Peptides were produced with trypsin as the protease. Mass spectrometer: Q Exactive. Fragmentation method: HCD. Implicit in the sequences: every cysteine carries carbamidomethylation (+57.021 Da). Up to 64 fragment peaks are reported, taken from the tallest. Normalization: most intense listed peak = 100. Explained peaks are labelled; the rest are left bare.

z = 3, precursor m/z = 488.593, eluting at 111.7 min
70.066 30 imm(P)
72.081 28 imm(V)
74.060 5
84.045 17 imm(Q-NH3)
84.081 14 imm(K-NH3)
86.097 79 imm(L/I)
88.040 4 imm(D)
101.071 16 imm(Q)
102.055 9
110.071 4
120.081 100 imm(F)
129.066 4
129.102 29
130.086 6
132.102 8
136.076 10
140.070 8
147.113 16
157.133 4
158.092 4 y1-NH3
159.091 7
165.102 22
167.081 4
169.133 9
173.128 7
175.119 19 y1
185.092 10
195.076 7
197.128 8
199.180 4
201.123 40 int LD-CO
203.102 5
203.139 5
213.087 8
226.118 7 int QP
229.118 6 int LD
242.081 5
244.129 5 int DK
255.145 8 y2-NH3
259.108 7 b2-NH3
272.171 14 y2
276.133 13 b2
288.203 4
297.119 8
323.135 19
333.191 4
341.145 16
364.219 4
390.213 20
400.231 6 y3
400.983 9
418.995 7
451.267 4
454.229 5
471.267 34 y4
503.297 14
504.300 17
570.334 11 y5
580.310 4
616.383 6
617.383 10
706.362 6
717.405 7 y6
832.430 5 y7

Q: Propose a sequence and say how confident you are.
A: FQLDKDFVAQPR
Estimated probability: 99%

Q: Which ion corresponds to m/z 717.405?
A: m/z 717.405 corresponds to y6, i.e. the last 6 residues (FVAQPR), charge 1+.

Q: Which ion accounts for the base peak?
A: m/z 120.081 is labelled imm(F), which refers to the immonium ion of phenylalanine.

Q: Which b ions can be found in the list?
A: b2.

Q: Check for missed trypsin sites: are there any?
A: The number of missed sites is 1: after K5.